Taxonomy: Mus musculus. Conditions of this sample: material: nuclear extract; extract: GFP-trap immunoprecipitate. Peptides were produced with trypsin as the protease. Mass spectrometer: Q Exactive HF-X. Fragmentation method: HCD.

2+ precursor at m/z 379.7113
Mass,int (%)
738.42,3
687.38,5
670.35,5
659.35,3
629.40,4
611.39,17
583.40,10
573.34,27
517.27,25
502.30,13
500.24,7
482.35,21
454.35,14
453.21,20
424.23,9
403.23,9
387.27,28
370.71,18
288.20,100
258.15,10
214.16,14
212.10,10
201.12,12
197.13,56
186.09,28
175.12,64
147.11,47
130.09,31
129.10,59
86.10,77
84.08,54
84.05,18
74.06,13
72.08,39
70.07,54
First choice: ANADVIR (0.99)
Mods: none
Intensity explained: 46%
Bond coverage: 6 of 6
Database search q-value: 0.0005
Precursor neutral mass: 757.408 Da
Fragment ions:
mz,ion
72.08,immonium V
86.10,immonium L/I
175.12,y1+
186.09,b2+
288.20,y2+
370.71,parent-H2O++
387.27,y3+
453.21,b5-H2O+
502.30,y4+
573.34,y5+
670.35,y6-NH3+
687.38,y6+